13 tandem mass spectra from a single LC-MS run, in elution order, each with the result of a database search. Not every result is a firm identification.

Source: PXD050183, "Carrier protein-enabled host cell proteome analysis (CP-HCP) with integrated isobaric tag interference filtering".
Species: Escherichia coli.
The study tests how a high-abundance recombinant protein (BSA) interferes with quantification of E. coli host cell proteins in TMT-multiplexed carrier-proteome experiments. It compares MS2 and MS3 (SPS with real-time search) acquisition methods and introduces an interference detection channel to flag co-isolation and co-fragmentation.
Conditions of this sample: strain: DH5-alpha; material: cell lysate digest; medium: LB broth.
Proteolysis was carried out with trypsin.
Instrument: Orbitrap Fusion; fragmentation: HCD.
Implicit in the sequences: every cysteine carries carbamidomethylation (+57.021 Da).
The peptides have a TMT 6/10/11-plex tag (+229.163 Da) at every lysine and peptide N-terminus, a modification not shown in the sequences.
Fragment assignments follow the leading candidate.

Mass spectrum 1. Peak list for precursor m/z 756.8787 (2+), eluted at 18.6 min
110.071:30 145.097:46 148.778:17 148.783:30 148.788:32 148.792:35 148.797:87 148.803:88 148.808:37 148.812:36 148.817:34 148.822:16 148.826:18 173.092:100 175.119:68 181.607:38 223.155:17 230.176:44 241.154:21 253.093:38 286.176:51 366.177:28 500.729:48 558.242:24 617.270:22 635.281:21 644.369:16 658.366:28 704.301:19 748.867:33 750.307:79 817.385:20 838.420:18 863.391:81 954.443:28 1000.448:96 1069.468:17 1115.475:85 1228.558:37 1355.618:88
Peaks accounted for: {"175.119": "y1 +R"}
Candidate: NNFMTPEQFR [low, 50%]

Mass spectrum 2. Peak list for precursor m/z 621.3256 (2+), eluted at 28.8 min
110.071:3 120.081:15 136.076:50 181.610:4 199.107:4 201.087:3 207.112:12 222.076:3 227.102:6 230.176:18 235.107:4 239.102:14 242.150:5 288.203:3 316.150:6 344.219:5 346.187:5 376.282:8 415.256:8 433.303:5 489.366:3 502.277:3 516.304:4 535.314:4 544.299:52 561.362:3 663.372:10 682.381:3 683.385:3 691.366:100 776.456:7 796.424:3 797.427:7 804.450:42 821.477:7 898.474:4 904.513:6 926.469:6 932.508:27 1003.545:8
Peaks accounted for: {"239.102": "y2 +YG", "344.219": "b1 +N", "415.256": "b2 +A", "544.299": "b3 +E", "691.366": "b4 +F", "804.450": "b5 +L", "932.508": "b6 +Q", "1003.545": "b7 +A", "516.304": "a3", "663.372": "a4", "776.456": "a5", "904.513": "a6", "201.087": "internal-AE", "207.112": "internal-AY-CO", "235.107": "internal-AY", "242.150": "internal-LQ", "120.081": "immonium F", "136.076": "immonium Y"}
Candidate: NAEFLQAYG [high, 99%]

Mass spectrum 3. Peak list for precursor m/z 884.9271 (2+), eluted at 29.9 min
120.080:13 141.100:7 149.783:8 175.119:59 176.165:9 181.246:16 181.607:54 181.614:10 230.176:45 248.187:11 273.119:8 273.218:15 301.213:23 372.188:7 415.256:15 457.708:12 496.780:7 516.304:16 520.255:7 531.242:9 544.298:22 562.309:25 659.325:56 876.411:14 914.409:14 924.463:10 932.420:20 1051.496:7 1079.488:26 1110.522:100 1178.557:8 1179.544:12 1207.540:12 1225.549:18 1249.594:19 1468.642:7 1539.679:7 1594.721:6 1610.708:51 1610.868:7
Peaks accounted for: {"175.119": "y1 +R", "520.255": "y4 +MVD", "924.463": "y8", "1110.522": "y10 +GE", "1225.549": "y11 +N[Deamidated]", "1468.642": "y13 +NE", "301.213": "b1 +A", "415.256": "b2 +N", "544.298": "b3 +E", "659.325": "b4 +N[Deamidated]", "932.420": "b7 +GES", "1079.488": "b8 +F", "1178.557": "b9 +V", "1249.594": "b10 +A", "1594.721": "b13 +MVD", "273.119": "y2-NH3", "372.188": "y3-NH3", "1207.540": "y11-H2O", "914.409": "b7-H2O", "516.304": "a3", "1051.496": "a8", "876.411": "precursor-NH3++", "120.080": "immonium F"}
Candidate: ANEN[Deamidated]GESFVAMVDR [high, 99%]

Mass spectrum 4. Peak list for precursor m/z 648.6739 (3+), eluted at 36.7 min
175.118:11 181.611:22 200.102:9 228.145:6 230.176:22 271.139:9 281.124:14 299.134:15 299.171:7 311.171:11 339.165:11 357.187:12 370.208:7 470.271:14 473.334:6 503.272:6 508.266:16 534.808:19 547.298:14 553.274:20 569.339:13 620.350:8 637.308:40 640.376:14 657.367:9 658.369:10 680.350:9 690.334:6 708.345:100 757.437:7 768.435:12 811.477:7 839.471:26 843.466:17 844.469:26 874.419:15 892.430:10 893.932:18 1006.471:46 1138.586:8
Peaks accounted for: {"175.118": "y1 +R", "357.187": "y3 +E[Dehydrated]A", "470.271": "y4 +I", "569.339": "y5 +V", "640.376": "y6 +A", "768.435": "y7 +Q", "839.471": "y8 +A", "637.308": "b3 +YDE", "708.345": "b4 +A", "892.430": "b6 +PS", "1006.471": "b7 +N", "228.145": "y2-H2O", "690.334": "b4-H2O", "874.419": "b6-H2O", "200.102": "internal-AQ", "271.139": "internal-AQA", "281.124": "internal-PSN-H2O", "299.134": "internal-PSN", "299.171": "internal-VAQ", "370.208": "internal-VAQA"}
Candidate: YDEAPSNVAQAVIE[Dehydrated]AR [medium, 75%]

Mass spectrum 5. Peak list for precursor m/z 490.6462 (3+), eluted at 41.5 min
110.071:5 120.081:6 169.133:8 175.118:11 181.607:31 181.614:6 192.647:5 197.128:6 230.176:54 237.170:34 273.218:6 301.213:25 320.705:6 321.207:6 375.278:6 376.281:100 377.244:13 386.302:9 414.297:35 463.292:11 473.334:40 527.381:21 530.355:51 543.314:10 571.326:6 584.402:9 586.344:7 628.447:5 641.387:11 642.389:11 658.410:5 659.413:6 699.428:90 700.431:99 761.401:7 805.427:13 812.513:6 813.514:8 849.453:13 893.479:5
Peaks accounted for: {"376.281": "y1 +K", "473.334": "y2 +P", "237.170": "y2++", "530.355": "y3 +G", "658.410": "y4 +Q", "301.213": "b1 +A", "414.297": "b2 +I", "527.381": "b3 +L", "584.402": "b4 +G", "699.428": "b5 +D", "812.513": "b6 +L", "641.387": "y4-NH3", "273.218": "a1", "386.302": "a2"}
Candidate: AILGDLQGPK [high, 99%]

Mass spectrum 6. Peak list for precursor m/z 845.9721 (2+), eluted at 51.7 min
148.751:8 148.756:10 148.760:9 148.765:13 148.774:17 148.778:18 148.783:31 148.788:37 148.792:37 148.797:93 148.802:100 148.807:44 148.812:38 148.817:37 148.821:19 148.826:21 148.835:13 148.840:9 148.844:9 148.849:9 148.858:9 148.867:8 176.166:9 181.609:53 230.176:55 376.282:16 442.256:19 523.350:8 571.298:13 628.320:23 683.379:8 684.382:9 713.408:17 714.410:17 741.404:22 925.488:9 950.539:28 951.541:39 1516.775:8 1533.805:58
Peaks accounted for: {"376.282": "y1 +K", "523.350": "y2 +F", "683.379": "y3 +C", "950.539": "y6 +PAV", "442.256": "b2 +PD", "571.298": "b3 +E", "628.320": "b4 +G", "741.404": "b5 +I", "713.408": "a5"}
Candidate: PDEGIPAVCFK [fairly high, 90%]

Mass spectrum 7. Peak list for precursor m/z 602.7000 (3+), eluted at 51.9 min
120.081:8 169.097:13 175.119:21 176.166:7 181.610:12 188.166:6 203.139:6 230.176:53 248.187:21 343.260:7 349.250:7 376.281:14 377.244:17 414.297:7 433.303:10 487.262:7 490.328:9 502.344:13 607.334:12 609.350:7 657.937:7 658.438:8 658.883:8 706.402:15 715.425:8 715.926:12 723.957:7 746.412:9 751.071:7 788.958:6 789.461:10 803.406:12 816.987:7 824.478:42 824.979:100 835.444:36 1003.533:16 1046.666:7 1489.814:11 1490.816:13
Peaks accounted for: {"175.119": "y1 +R", "803.406": "y7", "609.350": "y9++ +GK", "658.883": "y10++ +V", "715.425": "y11++ +I", "377.244": "b1 +F", "490.328": "b2 +I", "502.344": "b5++ +VGK", "657.937": "b8++ +PTI", "349.250": "a1", "120.081": "immonium F", "658.438": "b8++ iso1", "715.926": "y11++ iso1"}
Candidate: FIVGKPTIMGER [high, 99%]

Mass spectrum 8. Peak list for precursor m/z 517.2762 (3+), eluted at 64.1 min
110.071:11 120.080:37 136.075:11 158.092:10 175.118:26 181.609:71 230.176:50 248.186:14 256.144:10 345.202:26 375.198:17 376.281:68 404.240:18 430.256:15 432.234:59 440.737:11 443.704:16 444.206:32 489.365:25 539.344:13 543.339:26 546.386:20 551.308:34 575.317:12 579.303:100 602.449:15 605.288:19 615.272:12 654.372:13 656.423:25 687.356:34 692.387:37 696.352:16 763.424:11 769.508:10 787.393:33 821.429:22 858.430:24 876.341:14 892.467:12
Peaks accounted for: {"175.118": "y1 +R", "375.198": "y3 +AE", "605.288": "y5 +TE", "787.393": "y7 +S[Dehydrated]L", "858.430": "y8 +A", "345.202": "b1 +D", "432.234": "b2 +S", "579.303": "b3 +F", "692.387": "b4 +L", "763.424": "b5 +A", "158.092": "y1-NH3", "404.240": "a2", "551.308": "a3", "120.080": "immonium F"}
Candidate: DSFLAS[Dehydrated]LTEAER [medium, 75%]; or DSFLASLT[Dehydrated]EAER [very low, 5%]
Too few site-determining ions to place the modification firmly.

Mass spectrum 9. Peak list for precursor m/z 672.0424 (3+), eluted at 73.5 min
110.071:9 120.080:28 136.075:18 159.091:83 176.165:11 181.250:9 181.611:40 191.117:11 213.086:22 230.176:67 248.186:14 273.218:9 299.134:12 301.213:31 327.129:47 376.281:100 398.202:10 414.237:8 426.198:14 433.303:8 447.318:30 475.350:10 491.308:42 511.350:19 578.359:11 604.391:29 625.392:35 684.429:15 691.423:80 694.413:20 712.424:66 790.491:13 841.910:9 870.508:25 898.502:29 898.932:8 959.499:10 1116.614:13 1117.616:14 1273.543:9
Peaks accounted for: {"376.281": "y1 +K", "491.308": "y2 +D", "604.391": "y3 +L", "691.423": "y4 +S", "790.491": "y5 +V", "1116.614": "y8 +PDN", "301.213": "b1 +A", "511.350": "b3 +PL", "625.392": "b4 +N", "712.424": "b5 +S", "898.502": "b6 +W", "694.413": "b5-H2O", "273.218": "a1", "684.429": "a5", "870.508": "a6", "414.237": "internal-NVSL", "159.091": "immonium W", "1117.616": "y8 iso1"}
Candidate: APLNSWPDNVSLDK [high, 99%]

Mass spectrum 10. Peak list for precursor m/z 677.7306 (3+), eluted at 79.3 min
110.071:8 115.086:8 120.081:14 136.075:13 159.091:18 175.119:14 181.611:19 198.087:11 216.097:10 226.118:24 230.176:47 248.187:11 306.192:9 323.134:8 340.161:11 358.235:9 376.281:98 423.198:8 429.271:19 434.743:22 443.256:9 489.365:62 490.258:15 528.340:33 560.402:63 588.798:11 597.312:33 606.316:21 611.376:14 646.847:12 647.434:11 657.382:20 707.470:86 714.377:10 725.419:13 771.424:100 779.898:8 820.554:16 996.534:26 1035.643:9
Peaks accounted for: {"376.281": "y1 +K", "489.365": "y2 +I", "560.402": "y3 +A", "707.470": "y4 +F", "820.554": "y5 +L", "1035.643": "y7 +NT", "358.235": "b1 +Q", "429.271": "b2 +A", "528.340": "b3 +V", "657.382": "b4 +T[Formyl]", "771.424": "b5 +N", "996.534": "b7 +PQ", "120.081": "immonium F"}
Candidate: QAVT[Formyl]NPQNTLFAIK [fairly high, 90%]

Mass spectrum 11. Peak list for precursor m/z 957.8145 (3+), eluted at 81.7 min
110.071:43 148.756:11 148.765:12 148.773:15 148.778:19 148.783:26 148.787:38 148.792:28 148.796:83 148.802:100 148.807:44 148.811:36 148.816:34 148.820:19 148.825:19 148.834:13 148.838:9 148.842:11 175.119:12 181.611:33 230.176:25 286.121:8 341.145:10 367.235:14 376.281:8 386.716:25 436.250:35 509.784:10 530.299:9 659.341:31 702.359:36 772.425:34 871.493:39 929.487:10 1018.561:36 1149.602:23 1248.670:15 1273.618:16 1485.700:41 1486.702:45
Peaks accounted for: {"175.119": "y1 +R", "702.359": "y6", "929.487": "y8 +QV", "1273.618": "y11 +QSE", "1485.700": "y13 +PD", "367.235": "b1 +H", "530.299": "b2 +Y", "659.341": "b3 +E", "772.425": "b4 +I", "386.716": "b4++", "871.493": "b5 +V", "436.250": "b5++", "1018.561": "b6 +F", "509.784": "b6++", "1149.602": "b7 +M", "1248.670": "b8 +V", "286.121": "internal-PGM", "341.145": "internal-PDQ", "110.071": "immonium H", "1486.702": "y13 iso1"}
Candidate: HYEIVFMVHPDQSEQVPGMIER picked at isotope +1 [high, 99%]

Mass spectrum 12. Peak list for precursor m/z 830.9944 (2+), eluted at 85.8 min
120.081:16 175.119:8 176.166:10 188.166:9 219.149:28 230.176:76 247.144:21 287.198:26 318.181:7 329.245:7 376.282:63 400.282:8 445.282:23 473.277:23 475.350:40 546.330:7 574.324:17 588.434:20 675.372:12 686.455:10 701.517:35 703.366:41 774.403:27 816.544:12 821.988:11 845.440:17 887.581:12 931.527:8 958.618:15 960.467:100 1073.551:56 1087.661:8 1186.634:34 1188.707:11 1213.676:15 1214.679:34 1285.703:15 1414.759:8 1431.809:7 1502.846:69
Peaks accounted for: {"376.282": "y1 +K", "475.350": "y2 +V", "588.434": "y3 +I", "701.517": "y4 +L", "816.544": "y5 +D", "887.581": "y6 +A", "958.618": "y7 +A", "1087.661": "y8 +E", "1188.707": "y9 +T", "287.198": "b1 +G", "473.277": "b2 +W", "574.324": "b3 +T", "703.366": "b4 +E", "774.403": "b5 +A", "845.440": "b6 +A", "960.467": "b7 +D", "1073.551": "b8 +L", "1186.634": "b9 +I", "1285.703": "b10 +V", "445.282": "a2", "546.330": "a3", "675.372": "a4", "821.988": "precursor-H2O++"}
Candidate: GWTEAADLIVK [high, 99%]

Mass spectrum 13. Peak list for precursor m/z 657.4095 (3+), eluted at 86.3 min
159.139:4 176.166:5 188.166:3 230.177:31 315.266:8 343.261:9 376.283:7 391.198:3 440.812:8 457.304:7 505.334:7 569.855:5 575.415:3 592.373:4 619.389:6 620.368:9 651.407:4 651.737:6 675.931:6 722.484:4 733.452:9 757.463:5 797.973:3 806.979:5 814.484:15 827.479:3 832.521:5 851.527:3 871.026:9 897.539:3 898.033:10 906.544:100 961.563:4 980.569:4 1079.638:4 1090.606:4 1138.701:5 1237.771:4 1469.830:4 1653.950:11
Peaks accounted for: {"376.283": "y1 +K", "440.812": "y3++ +FK", "505.334": "y4++ +E", "1138.701": "y5 +E", "569.855": "y5++", "1237.771": "y6 +V", "619.389": "y6++", "675.931": "y7++ +L", "757.463": "y8++ +Y", "814.484": "y9++ +N", "343.261": "b1 +I", "457.304": "b2 +N", "620.368": "b3 +Y", "733.452": "b4 +L", "832.521": "b5 +V", "961.563": "b6 +E", "1090.606": "b7 +E", "797.973": "b9++ +FK", "315.266": "a1", "592.373": "a3", "651.407": "precursor-H2O+++", "651.737": "precursor-NH3+++"}
Candidate: INYLVEEFKK [high, 99%]